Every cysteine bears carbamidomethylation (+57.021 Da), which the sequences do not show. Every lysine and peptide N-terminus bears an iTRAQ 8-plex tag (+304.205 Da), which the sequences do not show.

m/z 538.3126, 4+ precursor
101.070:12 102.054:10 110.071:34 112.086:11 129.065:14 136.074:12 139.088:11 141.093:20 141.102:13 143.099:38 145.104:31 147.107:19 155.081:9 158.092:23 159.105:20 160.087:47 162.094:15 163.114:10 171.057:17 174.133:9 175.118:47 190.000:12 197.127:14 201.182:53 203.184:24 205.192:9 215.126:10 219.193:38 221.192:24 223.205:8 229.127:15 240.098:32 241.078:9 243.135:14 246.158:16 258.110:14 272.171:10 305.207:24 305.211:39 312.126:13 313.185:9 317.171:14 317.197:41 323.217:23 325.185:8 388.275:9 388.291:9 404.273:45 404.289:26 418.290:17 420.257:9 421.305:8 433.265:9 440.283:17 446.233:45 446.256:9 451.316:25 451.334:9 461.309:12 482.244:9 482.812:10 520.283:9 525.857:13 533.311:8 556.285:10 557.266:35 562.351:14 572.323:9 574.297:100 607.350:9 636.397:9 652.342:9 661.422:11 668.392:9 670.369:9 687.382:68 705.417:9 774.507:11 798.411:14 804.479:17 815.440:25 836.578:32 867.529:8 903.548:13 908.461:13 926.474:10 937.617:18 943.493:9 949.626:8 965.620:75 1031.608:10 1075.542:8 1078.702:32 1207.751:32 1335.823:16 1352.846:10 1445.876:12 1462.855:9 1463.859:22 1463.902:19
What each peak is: 175.118 is y1 +R | 246.158 is y2 +A | 317.197 is y3 +A | 446.233 is y4 +E | 574.297 is y5 +Q | 687.382 is y6 +L | 815.440 is y7 +Q | 943.493 is y8 +Q | 404.289 is b1 +V | 836.578 is b2 +K | 965.620 is b3 +E | 1078.702 is b4 +L | 1207.751 is b5 +E | 1335.823 is b6 +Q | 1463.859 is b7 +Q | 158.092 is y1-NH3 | 229.127 is y2-NH3 | 556.285 is y5-H2O | 557.266 is y5-NH3 | 798.411 is y7-NH3 | 926.474 is y8-NH3 | 1445.876 is b7-H2O | 937.617 is a3 | 804.479 is int KELE | 101.070 is imm(Q) | 102.054 is imm(E) | 112.086 is imm(R-NH3) | 305.211 is intact tag
First choice: VKELEQQLQEAAR
Conf.: secure
Mods: only the fixed ones; Elemental formula: C79[13C]14H160N26[15N]2O29; Calculated mass: 2149.2316 Da; Mass error: -4.8 ppm; Share of listed intensity explained: 42%; Bond coverage: 12 of 12; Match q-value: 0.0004; Protein's organism: Mus musculus; Order not shown by the fragments: none

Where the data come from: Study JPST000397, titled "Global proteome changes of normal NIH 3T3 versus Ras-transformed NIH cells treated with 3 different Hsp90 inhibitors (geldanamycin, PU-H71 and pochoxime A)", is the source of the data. Sample source (organism): Mus musculus. Cell pellets after 24 h inhibitor or DMSO treatment; tryptic digestion, iTRAQ 8-plex labelling, peptide fractionation, LC-MS/MS on TripleTOF 5600, quantification with ProteinPilot. Recorded for this sample: material: cultured fibroblast cells; time: 24 h treatment; medium: DMEM with 10% fetal bovine serum; mixed in run: normal NIH-3T3 and Ras-transformed NIH-3T3 cells treated with vehicle (DMSO), geldanamycin, PU-H71 or pochoxime A. Enzyme: trypsin. The experiment used TripleTOF 5600 as its mass spectrometer.